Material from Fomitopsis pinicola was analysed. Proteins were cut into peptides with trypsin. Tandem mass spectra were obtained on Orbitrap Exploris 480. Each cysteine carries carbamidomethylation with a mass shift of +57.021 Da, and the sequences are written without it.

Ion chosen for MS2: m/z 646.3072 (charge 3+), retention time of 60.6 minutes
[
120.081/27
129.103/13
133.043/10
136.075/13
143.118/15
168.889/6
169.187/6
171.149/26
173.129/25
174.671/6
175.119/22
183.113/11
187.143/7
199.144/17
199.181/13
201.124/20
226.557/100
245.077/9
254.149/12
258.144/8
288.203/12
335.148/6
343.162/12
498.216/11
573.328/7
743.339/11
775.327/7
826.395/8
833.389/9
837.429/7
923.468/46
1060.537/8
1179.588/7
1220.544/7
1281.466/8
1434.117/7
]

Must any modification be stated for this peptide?
Yes. Reportable: oxidation on M7.

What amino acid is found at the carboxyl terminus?
R (arginine).

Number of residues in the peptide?
Residue count: 16.

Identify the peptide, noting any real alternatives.
  LSAVQAM[+15.9949]CHPFFDELR [99%]

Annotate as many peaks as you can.
imm F	120.081
imm C(cam)	133.043
a2	173.129
y1	175.119
b2-H2O	183.113
b2	201.124
b3-H2O	254.149
int(SAV)	258.144
y2	288.203
y12-NH3++	775.327
y6	826.395
y13++	833.389
y7	923.468
y8	1060.537
y9	1220.544

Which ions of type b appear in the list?
b2.